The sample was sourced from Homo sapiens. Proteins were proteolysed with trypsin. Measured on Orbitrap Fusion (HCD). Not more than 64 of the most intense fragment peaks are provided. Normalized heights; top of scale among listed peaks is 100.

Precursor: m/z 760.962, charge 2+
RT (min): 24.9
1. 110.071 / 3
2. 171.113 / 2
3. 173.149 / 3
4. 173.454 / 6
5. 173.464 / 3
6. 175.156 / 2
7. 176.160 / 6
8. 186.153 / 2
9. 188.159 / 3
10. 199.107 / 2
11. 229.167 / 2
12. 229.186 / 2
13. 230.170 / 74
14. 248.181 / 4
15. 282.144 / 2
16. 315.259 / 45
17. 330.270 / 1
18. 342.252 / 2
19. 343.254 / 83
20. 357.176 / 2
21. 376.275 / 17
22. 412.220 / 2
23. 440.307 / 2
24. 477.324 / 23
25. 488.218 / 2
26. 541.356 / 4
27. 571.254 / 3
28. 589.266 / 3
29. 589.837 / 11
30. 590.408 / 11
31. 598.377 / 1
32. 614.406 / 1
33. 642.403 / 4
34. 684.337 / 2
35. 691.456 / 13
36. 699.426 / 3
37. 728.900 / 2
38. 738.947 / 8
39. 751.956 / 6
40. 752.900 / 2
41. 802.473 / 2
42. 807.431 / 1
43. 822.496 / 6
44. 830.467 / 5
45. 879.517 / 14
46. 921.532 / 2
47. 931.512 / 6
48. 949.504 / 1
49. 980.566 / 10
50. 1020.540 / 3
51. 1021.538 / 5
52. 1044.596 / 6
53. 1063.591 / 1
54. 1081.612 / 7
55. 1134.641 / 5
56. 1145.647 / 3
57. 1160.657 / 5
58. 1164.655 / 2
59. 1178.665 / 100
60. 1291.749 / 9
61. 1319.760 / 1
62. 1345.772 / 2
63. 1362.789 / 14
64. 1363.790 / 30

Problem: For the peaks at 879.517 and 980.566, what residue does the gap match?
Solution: For a gap of 101.049, the match is threonine (T), with residue mass 101.048.

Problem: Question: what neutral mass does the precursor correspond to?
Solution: Neutral mass = 2 × (m/z − 1.00728) = 1519.909 Da.

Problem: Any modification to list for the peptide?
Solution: The answer is yes: a TMT 6/10/11-plex tag on the N-terminus and a TMT 6/10/11-plex tag on K10.

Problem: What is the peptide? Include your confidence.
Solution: {"[TMT6plex]-LPTTGMTITK[TMT6plex]": "99%"}

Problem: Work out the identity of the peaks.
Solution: 171.113 int PT-CO | 199.107 int PT | 230.170 intact tag | 315.259 a1 | 343.254 b1 | 357.176 int PTTG | 376.275 y1 | 440.307 b2 | 477.324 y2 | 488.218 int PTTGM | 541.356 b3 | 589.266 int PTTGMT | 589.837 y9 2+ | 590.408 y3 | 614.406 a4 | 642.403 b4 | 691.456 y4 | 699.426 b5 | 751.956 prec-H2O 2+ | 802.473 a6 | 822.496 y5 | 830.467 b6 | 879.517 y6 | 931.512 b7 | 980.566 y7 | 1044.596 b8 | 1081.612 y8 | 1145.647 b9 | 1160.657 y9-H2O | 1178.665 y9

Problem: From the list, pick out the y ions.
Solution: y1, y2, y3, y4, y5, y6, y7, y8 and y9.